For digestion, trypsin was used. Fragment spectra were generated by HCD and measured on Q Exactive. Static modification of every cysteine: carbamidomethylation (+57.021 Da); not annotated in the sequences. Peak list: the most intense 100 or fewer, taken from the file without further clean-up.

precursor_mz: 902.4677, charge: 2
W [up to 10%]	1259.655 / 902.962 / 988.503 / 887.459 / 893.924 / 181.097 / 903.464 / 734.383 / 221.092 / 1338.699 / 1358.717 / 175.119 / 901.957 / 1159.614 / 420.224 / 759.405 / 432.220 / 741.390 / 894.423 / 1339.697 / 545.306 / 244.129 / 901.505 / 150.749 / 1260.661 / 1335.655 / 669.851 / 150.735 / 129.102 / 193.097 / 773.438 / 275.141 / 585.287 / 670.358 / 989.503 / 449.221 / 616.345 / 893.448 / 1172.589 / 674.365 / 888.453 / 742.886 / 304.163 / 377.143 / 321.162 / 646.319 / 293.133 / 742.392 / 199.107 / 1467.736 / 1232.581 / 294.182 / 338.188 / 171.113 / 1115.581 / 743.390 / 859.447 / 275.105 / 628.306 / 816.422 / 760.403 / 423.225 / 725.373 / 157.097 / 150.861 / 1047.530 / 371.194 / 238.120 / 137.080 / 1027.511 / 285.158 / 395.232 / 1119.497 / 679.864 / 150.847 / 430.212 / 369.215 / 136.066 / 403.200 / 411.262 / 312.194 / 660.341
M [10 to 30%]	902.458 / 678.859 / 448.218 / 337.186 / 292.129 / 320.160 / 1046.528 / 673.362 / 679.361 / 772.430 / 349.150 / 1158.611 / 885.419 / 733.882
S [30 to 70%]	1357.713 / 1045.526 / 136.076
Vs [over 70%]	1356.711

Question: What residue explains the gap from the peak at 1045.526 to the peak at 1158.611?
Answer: The residue mass of leucine or isoleucine (L/I) is 113.084, which matches the gap of 113.085.

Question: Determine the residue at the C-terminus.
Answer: Residue: arginine (R).

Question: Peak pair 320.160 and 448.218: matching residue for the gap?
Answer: The peaks are 128.058 apart, matching glutamine (Q) with residue mass 128.059.

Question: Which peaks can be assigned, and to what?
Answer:
  175.119 y1 +R
  304.163 y2 +E
  432.220 y3 +Q
  545.306 y4 +L
  616.345 y5 +A
  673.362 y6 +G
  772.430 y7 +V
  887.459 y8 +D
  988.503 y9 +T
  1045.526 y10 +G
  1158.611 y11 +L
  1259.655 y12 +T
  1356.711 y13 +P
  678.859 y13^2
  742.886 y14^2 +Q
  157.097 b2 +VG
  320.160 b3 +Y
  448.218 b4 +Q
  646.319 b6 +PT
  759.405 b7 +L
  816.422 b8 +G
  1027.511 y10-H2O
  1338.699 y13-H2O
  669.851 y13-H2O^2
  1467.736 y14-NH3
  733.882 y14-H2O^2
  430.212 b4-H2O
  628.306 b6-H2O
  741.390 b7-H2O
  129.102 a2
  420.224 a4
  893.448 precursor-H2O^2
  902.458 precursor^2
  171.113 int(LG)
  181.097 int(PT-H2O)
  193.097 int(GY-CO)
  199.107 int(PT)
  221.092 int(GY)
  292.129 int(YQ)
  294.182 int(PTL-H2O)
  312.194 int(PTL)
  349.150 int(GYQ)
  369.215 int(PTLG)
  371.194 int(LQE)
  585.287 int(PTLGTD)
  136.076 imm. Y
  137.080 imm. Y 13C
  293.133 int(YQ) 13C
  321.162 b3 13C
  449.221 b4 13C
  670.358 y13-H2O^2 13C
  674.365 y6 13C
  679.361 y13^2 13C
  679.864 y13^2 13C2
  734.383 y14-H2O^2 13C
  742.392 b7-H2O 13C
  743.390 y14^2 13C
  760.403 b7 13C
  773.438 y7 13C
  902.962 precursor^2 13C
  903.464 precursor^2 13C2
  989.503 y9 13C
  1046.528 y10 13C
  1047.530 y10 13C2
  1159.614 y11 13C
  1260.661 y12 13C
  1339.697 y13-H2O 13C
  1357.713 y13 13C
  1358.717 y13 13C2

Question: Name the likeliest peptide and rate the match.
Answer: VGYQPTLGTDVGALQER
P(correct): 99%